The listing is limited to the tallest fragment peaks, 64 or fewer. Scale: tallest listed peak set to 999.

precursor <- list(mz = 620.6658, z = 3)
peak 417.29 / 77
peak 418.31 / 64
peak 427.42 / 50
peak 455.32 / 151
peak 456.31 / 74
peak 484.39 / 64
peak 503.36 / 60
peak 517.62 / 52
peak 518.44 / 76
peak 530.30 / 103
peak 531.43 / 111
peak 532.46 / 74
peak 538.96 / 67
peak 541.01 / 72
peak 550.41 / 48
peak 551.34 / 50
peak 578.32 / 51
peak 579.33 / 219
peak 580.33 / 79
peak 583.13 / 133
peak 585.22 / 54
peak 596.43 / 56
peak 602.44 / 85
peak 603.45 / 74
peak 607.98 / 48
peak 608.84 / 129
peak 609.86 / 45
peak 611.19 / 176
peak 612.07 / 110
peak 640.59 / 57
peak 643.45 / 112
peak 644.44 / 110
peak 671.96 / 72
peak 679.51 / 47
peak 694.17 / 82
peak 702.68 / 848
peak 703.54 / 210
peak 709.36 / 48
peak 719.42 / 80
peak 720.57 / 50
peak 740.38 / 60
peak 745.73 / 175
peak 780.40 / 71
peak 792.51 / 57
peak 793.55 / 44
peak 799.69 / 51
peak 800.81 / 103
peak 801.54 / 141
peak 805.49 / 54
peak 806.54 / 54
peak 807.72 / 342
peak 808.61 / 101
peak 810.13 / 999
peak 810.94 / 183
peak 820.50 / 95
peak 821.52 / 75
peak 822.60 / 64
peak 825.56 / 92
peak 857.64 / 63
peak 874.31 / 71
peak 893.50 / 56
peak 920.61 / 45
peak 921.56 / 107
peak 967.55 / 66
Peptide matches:
1. IKEFFDIFTTDIKDK, secure, 99%
Modifications: none
Calculated mass: 1858.9717 Da
Precursor mass error: +2.1 ppm
Cleavages seen: 9 of 14
From protein: Small ribosomal subunit protein mS31 (A0A8W8JDX6)
Order not fixed by the main ion series: F5-D6, T10-D11, I12-K15
Ion assignments:
peak 417.29 / 77 [?]
peak 418.31 / 64 [?]
peak 427.42 / 50 [?]
peak 455.32 / 151 [?]
peak 456.31 / 74 [?]
peak 484.39 / 64 [y8^2+]
peak 503.36 / 60 [y4]
peak 517.62 / 52 [?]
peak 518.44 / 76 [b4]
peak 530.30 / 103 [?]
peak 531.43 / 111 [?]
peak 532.46 / 74 [?]
peak 538.96 / 67 [?]
peak 541.01 / 72 [?]
peak 550.41 / 48 [?]
peak 551.34 / 50 [?]
peak 578.32 / 51 [?]
peak 579.33 / 219 [?]
peak 580.33 / 79 [?]
peak 583.13 / 133 [y14^3+]
peak 585.22 / 54 [?]
peak 596.43 / 56 [?]
peak 602.44 / 85 [?]
peak 603.45 / 74 [?]
peak 607.98 / 48 [?]
peak 608.84 / 129 [?]
peak 609.86 / 45 [?]
peak 611.19 / 176 [?]
peak 612.07 / 110 [?]
peak 640.59 / 57 [?]
peak 643.45 / 112 [?]
peak 644.44 / 110 [?]
peak 671.96 / 72 [y11^2+]
peak 679.51 / 47 [?]
peak 694.17 / 82 [?]
peak 702.68 / 848 [?]
peak 703.54 / 210 [?]
peak 709.36 / 48 [?]
peak 719.42 / 80 [y6]
peak 720.57 / 50 [?]
peak 740.38 / 60 [?]
peak 745.73 / 175 [y12^2+]
peak 780.40 / 71 [b6]
peak 792.51 / 57 [?]
peak 793.55 / 44 [?]
peak 799.69 / 51 [?]
peak 800.81 / 103 [?]
peak 801.54 / 141 [?]
peak 805.49 / 54 [?]
peak 806.54 / 54 [?]
peak 807.72 / 342 [?]
peak 808.61 / 101 [?]
peak 810.13 / 999 [y13^2+]
peak 810.94 / 183 [?]
peak 820.50 / 95 [y7]
peak 821.52 / 75 [?]
peak 822.60 / 64 [?]
peak 825.56 / 92 [?]
peak 857.64 / 63 [?]
peak 874.31 / 71 [?]
peak 893.50 / 56 [b7]
peak 920.61 / 45 [?]
peak 921.56 / 107 [?]
peak 967.55 / 66 [y8]

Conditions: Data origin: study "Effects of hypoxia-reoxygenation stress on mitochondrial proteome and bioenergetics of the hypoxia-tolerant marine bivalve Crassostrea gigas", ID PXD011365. The biological source of the sample is Magallana gigas. Conditions of this sample: material: gill mitochondria; extract: phosphoprotein-enriched mitochondrial proteins. The enzyme used for digestion was trypsin. The fragment scans are low resolution (about ±0.5 m/z).